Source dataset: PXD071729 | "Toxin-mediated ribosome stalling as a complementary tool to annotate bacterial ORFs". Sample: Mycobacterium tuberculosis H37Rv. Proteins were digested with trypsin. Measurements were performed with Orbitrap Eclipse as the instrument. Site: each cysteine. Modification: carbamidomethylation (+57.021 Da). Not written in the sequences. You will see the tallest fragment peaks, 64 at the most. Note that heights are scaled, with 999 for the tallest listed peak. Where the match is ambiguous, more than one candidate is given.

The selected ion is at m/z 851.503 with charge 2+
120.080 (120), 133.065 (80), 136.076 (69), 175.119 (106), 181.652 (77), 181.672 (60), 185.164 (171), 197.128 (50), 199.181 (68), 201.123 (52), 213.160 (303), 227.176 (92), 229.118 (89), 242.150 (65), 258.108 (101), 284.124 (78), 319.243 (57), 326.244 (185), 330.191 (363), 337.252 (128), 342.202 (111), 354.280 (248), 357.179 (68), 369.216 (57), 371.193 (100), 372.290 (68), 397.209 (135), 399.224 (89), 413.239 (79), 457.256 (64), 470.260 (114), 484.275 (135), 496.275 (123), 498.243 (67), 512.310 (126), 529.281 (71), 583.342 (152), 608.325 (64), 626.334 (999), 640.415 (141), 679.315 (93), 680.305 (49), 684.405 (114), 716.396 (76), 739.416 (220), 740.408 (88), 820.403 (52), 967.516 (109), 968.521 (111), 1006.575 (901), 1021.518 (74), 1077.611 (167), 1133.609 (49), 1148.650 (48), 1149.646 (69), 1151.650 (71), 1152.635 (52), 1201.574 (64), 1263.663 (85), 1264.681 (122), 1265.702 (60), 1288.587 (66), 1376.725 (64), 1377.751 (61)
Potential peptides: {"VILLDAAPAVLPPMGPK": 0.99}
PTMs: none; Matched intensity: 43%; Bonds covered: 8 of 16; Organism: Mycobacterium tuberculosis; Neutral mass: 1700.991 Da; Residues the ladder does not order: V1-I2, L4-D5, P8-V10, P13-K17
Annotated peaks: 185.16: a2 | 213.16: b2 | 258.11: internal DAA | 326.24: b3 | 342.20: internal LLD | 371.19: internal LDAA | 413.24: internal LLDA | 529.28: y5 | 626.33: y6 | 739.42: y7 | 1006.58: y10 | 1077.61: y11 | 1148.65: y12 | 1149.65: y12 isotope
Likely interfering peptide: RVEVSLPADLALSNGGGCDPVGVIR, charge 3, m/z 851.12; its peaks: 175.12: y1 | 640.42: y6 | 684.41: b6 | 967.52: b9 | 1151.65: b11